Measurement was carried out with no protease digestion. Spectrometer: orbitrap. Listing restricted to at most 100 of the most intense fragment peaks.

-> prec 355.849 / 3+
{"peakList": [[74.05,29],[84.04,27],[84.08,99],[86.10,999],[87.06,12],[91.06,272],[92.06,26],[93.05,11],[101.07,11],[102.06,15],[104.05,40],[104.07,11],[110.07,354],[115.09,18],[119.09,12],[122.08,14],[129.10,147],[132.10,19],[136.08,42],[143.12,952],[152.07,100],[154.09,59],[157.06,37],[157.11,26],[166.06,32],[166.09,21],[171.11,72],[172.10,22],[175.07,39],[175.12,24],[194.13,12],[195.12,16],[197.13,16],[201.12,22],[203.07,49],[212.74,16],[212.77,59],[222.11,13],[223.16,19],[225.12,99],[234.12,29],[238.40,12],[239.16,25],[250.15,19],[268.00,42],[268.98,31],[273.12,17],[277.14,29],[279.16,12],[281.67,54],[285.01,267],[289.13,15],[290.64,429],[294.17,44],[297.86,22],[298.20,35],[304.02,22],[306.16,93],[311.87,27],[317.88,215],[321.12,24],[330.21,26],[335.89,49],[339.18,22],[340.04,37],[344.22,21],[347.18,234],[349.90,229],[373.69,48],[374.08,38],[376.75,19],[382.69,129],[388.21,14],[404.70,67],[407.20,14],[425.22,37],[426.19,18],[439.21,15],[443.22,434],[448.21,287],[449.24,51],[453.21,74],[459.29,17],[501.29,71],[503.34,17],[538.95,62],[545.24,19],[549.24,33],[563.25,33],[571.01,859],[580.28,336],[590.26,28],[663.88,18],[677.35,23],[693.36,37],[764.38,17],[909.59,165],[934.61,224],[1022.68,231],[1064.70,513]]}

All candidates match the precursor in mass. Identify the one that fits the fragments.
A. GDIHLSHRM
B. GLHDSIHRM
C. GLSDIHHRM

C, GLSDIHHRM. The number of matched b and y ions is 3 for A, 5 for B and 10 for C.

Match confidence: secure
Interpreted peaks: imm(L/I) 86.10, imm(M) 104.05, imm(H) 110.07, a2 143.12, b2 171.11, internal SD-CO 175.07, internal LS 201.12, internal SD 203.07, y3(2+) 222.11, y2-NH3 289.13, y4(2+) 290.64, internal HR 294.17, y2 306.16, y5(2+) 347.18, internal IHH 388.21, y6(2+) 404.70, y3-NH3 426.19, y7-H2O(2+) 439.21, y3 443.22, y7(2+) 448.21, internal SDIH 453.21, y4-NH3 563.25, y4 580.28, y5 693.36